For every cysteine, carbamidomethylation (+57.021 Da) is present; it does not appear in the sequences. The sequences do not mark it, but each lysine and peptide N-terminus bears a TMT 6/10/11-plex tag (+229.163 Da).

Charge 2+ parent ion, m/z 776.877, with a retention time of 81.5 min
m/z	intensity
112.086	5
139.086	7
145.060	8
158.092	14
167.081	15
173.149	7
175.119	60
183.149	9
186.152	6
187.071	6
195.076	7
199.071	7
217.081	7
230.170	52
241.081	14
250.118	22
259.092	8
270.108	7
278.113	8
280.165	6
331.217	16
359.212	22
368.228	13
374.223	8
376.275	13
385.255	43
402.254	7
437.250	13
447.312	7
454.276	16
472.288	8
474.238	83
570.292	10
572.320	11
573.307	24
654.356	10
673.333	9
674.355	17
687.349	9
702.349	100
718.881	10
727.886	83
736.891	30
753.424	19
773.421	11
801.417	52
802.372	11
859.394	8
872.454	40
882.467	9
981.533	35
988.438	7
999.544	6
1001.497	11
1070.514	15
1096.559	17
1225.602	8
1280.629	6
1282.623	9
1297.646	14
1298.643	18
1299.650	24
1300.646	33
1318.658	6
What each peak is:
  112.086 Imm-R-NH3
  158.092 y1-NH3
  175.119 y1
  230.170 cleaved tag
  331.217 a1
  359.212 b1
  368.228 y3-NH3
  385.255 y3
  454.276 y4-H3PO4
  474.238 b2
  573.307 b3
  654.356 y6-H3PO4
  674.355 a4
  702.349 b4
  727.886 parent-H3PO4^2
  753.424 y7-H3PO4
  773.421 a5
  801.417 b5
  872.454 b6
  882.467 y8-H3PO4
  981.533 y9-H3PO4
  1001.497 b7
  1070.514 b8-H3PO4
  1096.559 y10-H3PO4
Proposed peptide: EDVEVAES(+79.97)PLR (prob. 0.99)
Matched intensity: 64%
Backbone bonds with an ion: 9 of 10
Protein: Nuclear pore complex protein Nup88 (NUP88, Q99567)
Measured neutral mass: 1551.739 Da
Order not fixed by the main ion series: P9-L10

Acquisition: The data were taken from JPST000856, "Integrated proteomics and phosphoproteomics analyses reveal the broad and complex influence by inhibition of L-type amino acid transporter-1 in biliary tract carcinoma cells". Species sampled: Homo sapiens. Recorded for this sample: strain: KKU-055; material: biliary tract cancer cells; extract: whole proteome. The proteins underwent trypsin digestion. Run on Q Exactive.